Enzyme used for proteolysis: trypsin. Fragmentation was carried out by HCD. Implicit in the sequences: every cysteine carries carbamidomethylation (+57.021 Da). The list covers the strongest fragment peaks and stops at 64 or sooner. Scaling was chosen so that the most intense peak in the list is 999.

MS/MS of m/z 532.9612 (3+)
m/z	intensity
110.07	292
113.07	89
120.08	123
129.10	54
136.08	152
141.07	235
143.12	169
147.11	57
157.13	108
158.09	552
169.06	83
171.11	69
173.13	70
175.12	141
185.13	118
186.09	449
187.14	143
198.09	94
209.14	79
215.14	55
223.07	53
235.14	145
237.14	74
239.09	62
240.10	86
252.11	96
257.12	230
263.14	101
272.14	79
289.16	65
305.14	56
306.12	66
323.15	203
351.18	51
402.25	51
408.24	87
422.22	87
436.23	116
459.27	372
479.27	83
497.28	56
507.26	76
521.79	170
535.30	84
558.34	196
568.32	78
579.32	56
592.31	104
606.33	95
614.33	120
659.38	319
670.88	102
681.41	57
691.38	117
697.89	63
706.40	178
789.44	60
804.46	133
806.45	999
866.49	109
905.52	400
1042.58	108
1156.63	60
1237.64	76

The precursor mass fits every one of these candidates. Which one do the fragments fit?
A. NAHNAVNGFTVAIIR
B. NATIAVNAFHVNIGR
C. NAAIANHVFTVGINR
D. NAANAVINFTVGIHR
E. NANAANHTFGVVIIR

Selected: C, NAAIANHVFTVGINR. For the b and y ions, the match counts are 4 for A, 5 for B, 16 for C, 5 for D and 3 for E.

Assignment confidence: 99%
Annotated peaks: 110.07 = imm H | 120.08 = imm F | 143.12 = int(GI-CO) | 157.13 = int(AI-CO) | 158.09 = a_2 | 169.06 = b_2-NH3 | 171.11 = int(GI) | 175.12 = y_1 | 185.13 = int(AI) | 186.09 = b_2 | 209.14 = int(HV-CO) | 237.14 = int(HV) | 240.10 = b_3-NH3 | 252.11 = int(NH) | 257.12 = b_3 | 272.14 = y_2-NH3 | 289.16 = y_2 | 323.15 = int(ANH) | 351.18 = int(NHV) | 402.25 = y_3 | 422.22 = int(ANHV) | 436.23 = int(IANH) | 459.27 = y_4 | 521.79 = y_9^2+ | 558.34 = y_5 | 614.33 = y_11^2+ | 659.38 = y_6 | 670.88 = y_12^2+ | 697.89 = y_13-NH3^2+ | 706.40 = y_13^2+ | 806.45 = y_7 | 905.52 = y_8 | 1042.58 = y_9 | 1156.63 = y_10